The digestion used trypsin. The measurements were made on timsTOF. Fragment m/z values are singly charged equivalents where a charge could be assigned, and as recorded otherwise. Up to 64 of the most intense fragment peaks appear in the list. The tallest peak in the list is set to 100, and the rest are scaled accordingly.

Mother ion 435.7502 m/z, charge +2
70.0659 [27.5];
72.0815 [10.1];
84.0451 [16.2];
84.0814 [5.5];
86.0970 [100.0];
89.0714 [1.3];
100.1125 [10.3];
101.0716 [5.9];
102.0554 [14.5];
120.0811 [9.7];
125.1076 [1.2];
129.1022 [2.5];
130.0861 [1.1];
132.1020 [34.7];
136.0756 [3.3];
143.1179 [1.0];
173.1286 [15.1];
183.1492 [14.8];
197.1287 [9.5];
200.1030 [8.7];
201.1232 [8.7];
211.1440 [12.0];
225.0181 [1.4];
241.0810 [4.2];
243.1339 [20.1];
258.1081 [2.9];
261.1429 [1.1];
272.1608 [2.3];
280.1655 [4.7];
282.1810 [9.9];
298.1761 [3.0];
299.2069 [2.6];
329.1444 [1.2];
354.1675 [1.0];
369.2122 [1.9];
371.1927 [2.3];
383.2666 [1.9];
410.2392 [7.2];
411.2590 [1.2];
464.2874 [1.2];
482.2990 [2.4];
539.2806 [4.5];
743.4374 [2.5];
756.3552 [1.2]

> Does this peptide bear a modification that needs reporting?
No modifications to list.

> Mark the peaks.
132.1020 y1 +L; 261.1429 y2 +E; 201.1232 b2 +LS; 298.1761 b3 +P; 411.2590 b4 +L; 482.2990 b5 +A; 243.1339 y2-H2O; 371.1927 y3-H2O; 280.1655 b3-H2O; 464.2874 b5-H2O; 173.1286 a2; 383.2666 a4; 183.1492 internal PL-CO; 200.1030 internal AQ; 211.1440 internal PL; 258.1081 internal QE; 282.1810 internal PLA; 329.1444 internal AQE; 369.2122 internal SPLA; 410.2392 internal PLAQ; 539.2806 internal PLAQE; 70.0659 imm(P); 84.0451 imm(E-H2O); 86.0970 imm(L/I); 101.0716 imm(Q); 102.0554 imm(E)

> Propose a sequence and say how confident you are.
LSPLAQEL
ID confidence: firm
Other candidates: none

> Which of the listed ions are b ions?
b2, b3, b4 and b5.

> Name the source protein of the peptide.
Apolipoprotein A-I (APOA1, P15497, Bos taurus), residues 164 to 171.

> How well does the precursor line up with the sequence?
Taking 435.7502 as the calculated m/z, the error equals 0.0 ppm.

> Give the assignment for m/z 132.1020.
What appears at m/z 132.1020 is y1, namely the last residue (L), charge 1+.